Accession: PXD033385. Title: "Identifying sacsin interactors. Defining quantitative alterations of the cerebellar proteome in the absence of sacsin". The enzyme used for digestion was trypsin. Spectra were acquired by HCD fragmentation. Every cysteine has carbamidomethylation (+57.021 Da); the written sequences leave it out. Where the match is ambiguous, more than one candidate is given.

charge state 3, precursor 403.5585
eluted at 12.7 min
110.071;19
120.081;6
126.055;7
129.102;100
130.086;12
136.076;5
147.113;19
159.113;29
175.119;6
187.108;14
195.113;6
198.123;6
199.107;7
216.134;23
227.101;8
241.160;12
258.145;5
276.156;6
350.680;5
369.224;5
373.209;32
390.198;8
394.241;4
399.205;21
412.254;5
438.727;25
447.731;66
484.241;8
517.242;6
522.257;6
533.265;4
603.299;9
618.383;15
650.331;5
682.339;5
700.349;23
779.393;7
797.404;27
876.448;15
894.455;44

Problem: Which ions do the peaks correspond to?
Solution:
147.11,y1
276.16,y2
373.21,y3
603.30,y5
700.35,y6
350.68,y6 2+
797.40,y7
399.21,y7 2+
894.46,y8
447.73,y8 2+
187.11,b2
412.25,b4
129.10,y1-H2O
130.09,y1-NH3
258.15,y2-H2O
484.24,y4-H2O
682.34,y6-H2O
779.39,y7-H2O
390.20,y7-H2O 2+
876.45,y8-H2O
438.73,y8-H2O 2+
394.24,b4-H2O
159.11,a2
195.11,int(PP)
198.12,int(SK-H2O)
199.11,int(PT)
216.13,int(SK)
227.10,int(EP)
522.26,int(PPPTE)

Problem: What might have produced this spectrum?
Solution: VSKPPPTEPEK
Certainty: 90%